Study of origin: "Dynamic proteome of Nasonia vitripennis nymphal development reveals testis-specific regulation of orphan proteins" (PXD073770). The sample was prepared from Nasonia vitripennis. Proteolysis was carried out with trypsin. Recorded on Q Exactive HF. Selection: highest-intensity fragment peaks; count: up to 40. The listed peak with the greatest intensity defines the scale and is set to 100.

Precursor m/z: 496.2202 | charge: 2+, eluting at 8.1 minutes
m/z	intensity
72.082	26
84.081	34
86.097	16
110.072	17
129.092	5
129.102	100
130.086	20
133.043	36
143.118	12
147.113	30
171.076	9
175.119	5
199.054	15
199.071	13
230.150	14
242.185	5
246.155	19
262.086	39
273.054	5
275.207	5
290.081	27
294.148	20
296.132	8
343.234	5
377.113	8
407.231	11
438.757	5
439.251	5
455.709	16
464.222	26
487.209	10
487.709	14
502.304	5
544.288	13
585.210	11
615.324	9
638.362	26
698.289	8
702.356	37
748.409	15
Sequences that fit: {"C[Carbamidomethyl]ESAHLM[Oxidation]K": "near certain"}
Calculated mass: 990.4263 Da; Mass error: -0.4 ppm; Share of listed intensity explained: 77%; Backbone bonds with an ion: 6 of 7; Protein's organism: Nasonia vitripennis; Stretches of unproven order: C1-E2
Ions assigned: [(84.081, "imm. K-NH3"), (86.097, "imm. L/I"), (110.072, "imm. H"), (129.102, "y1-H2O"), (130.086, "y1-NH3"), (133.043, "a1"), (147.113, "y1"), (230.150, "y2-CH4SO"), (262.086, "a2"), (290.081, "b2"), (294.148, "y2"), (296.132, "int SAH"), (343.234, "y3-CH4SO"), (377.113, "b3"), (407.231, "y3"), (464.222, "p-CH4SO²⁺"), (487.209, "p-H2O²⁺"), (487.709, "p-NH3²⁺"), (544.288, "y4"), (585.210, "b5"), (615.324, "y5"), (638.362, "y6-CH4SO"), (698.289, "b6"), (702.356, "y6")]